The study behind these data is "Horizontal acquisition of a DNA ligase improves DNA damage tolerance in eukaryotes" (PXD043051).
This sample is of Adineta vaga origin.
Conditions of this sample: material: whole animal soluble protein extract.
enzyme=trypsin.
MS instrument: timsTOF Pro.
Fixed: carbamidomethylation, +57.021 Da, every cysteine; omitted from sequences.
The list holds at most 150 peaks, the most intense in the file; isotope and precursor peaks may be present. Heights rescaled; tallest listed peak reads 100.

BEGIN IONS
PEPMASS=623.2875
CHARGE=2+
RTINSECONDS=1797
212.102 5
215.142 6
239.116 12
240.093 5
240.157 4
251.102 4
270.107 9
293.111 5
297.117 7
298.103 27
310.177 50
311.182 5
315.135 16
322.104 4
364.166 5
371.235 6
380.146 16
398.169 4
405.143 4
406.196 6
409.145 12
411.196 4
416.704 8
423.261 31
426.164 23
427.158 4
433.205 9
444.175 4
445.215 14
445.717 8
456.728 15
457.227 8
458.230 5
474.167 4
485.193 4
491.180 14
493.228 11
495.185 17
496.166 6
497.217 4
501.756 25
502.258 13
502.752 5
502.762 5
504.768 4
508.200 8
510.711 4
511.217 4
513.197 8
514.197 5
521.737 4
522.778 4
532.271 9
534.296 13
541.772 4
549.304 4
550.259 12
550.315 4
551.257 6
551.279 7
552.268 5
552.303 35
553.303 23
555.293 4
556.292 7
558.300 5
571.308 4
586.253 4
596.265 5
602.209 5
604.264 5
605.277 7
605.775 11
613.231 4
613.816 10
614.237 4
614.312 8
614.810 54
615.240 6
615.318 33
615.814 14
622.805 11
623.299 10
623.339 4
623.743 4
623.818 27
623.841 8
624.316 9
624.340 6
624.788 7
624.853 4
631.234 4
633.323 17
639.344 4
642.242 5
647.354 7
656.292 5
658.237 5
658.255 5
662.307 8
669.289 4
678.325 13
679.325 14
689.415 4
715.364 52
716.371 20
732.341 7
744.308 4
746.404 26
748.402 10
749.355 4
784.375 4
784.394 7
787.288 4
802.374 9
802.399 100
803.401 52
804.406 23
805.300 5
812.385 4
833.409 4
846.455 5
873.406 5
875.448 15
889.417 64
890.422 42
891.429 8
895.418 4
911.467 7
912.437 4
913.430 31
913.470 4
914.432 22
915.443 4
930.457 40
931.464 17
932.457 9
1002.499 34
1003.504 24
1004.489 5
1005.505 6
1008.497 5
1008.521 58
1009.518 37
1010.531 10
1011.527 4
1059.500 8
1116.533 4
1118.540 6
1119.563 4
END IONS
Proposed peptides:
#1 EGEQSYELYK, almost certain, 99%
Mods: none
Chemical formula: C55H80N12O21
Monoisotopic mass: 1244.5561 Da
Matched intensity: 38%
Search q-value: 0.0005
Neutral mass: 1244.560 Da
Marked peaks:
b3-18 298.103
y2 310.177
y2 iso1 311.182
SYE internal 380.146
YEL internal 406.196
y3 423.261
b4-18 426.164
b4 444.175
y7-18^2 456.728
y7-18^2 iso1 457.227
SYEL internal 493.228
b5-18 513.197
b5-18 iso1 514.197
y8-17^2 521.737
y4-18 534.296
y9-17^2 550.259
y4 552.303
y4 iso1 553.303
y5 715.364
y5 iso1 716.371
y6-18 784.394
y6 802.399
y6 iso1 803.401
y6 iso2 804.406
b7-18 805.300
y7-18 912.437
y7-17 913.430
y7-17 iso1 914.432
y7-17 iso2 915.443
y7 930.457
y7 iso1 931.464
y8 1059.500
y9 1116.533
Apparently also in the isolation window: HTPYTMEVIR, 2+, precursor 623.82. Ions: b2 239.116, y5 647.354, y6 748.402, y7 911.467, y8 1008.521